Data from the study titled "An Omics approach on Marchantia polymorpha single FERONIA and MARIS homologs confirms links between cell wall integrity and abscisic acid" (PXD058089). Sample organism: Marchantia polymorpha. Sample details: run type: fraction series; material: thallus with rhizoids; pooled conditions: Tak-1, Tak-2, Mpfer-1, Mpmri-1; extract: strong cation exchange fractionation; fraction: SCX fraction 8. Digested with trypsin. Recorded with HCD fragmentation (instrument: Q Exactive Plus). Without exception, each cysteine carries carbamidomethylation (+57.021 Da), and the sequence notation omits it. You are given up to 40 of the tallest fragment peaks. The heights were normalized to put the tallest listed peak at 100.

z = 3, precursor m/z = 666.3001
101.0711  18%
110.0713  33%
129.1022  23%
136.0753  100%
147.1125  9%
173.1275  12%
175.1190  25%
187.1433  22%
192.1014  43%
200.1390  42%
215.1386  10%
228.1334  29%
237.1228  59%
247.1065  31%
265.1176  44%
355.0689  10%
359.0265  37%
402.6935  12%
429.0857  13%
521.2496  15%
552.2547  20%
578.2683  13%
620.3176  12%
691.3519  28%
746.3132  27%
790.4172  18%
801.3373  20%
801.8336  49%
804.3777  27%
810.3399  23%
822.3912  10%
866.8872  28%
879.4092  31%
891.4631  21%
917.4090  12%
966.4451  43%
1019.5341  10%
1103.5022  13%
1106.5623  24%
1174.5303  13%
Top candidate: YTIQDSDAHSGW[+15.9949]VSCVR (high)
Chemical formula: C84H125N25O30S
Calculated mass: 1995.8745 Da
Error: +2.0 ppm
Explained intensity: 68%
Backbone bonds with an ion: 12 of 16
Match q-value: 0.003
Protein: Uncharacterized protein (AXG93_3096s1080, A0A176W725)
Neutral mass: 1995.878 Da
Matched peaks: 101.07 -> imm(Q); 110.07 -> imm(H); 136.08 -> imm(Y); 175.12 -> y1; 187.14 -> int(TI-CO); 215.14 -> int(TI); 237.12 -> a2; 247.11 -> b2-H2O; 265.12 -> b2; 402.69 -> y6-H2O^2; 521.25 -> y4; 552.25 -> y9^2; 620.32 -> y5; 746.31 -> y13^2; 801.34 -> y14-H2O^2; 801.83 -> y14-NH3^2; 804.38 -> y6-H2O; 810.34 -> y14^2; 822.39 -> y6; 866.89 -> y15^2; 879.41 -> y7; 917.41 -> y16^2; 966.45 -> y8; 1103.50 -> y9; 1174.53 -> y10